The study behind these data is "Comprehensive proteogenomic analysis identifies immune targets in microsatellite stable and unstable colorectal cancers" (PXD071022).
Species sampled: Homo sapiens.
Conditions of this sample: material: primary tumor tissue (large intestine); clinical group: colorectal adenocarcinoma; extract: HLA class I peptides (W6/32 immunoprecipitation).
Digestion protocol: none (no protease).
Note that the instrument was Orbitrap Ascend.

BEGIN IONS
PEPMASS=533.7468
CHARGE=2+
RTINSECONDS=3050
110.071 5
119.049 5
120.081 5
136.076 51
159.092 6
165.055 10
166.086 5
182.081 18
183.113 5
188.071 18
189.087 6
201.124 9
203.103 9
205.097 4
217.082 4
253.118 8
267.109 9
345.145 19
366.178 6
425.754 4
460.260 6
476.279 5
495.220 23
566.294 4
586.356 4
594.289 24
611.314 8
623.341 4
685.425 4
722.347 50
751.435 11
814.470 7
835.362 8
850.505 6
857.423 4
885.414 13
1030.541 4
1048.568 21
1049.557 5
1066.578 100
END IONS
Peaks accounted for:
| m/z | ion |
|---|---|
| 110.071 | immonium H |
| 136.076 | immonium Y |
| 182.081 | y1+ |
| 267.109 | b2+ |
| 345.145 | y2+ |
| 366.178 | b3+ |
| 495.220 | b4+ |
| 566.294 | a5+ |
| 594.289 | b5+ |
| 722.347 | b6+ |
| 885.414 | b7+ |
Ranking:
1) HEVEVQYY 0.99
Modifications: none | Calculated mass: 1065.4767 Da | Precursor mass error: +2.2 ppm | Explained intensity: 43% | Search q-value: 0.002 | Measured neutral mass: 1065.479 Da
Looks chimeric with: DTVKKIESF, 2+, precursor 533.79. Ions: y1+ 166.086, b2+ 217.082, y2+ 253.118, y5+ 623.341, b6+ 685.425, y6+ 751.435, b7+ 814.470, y7+ 850.505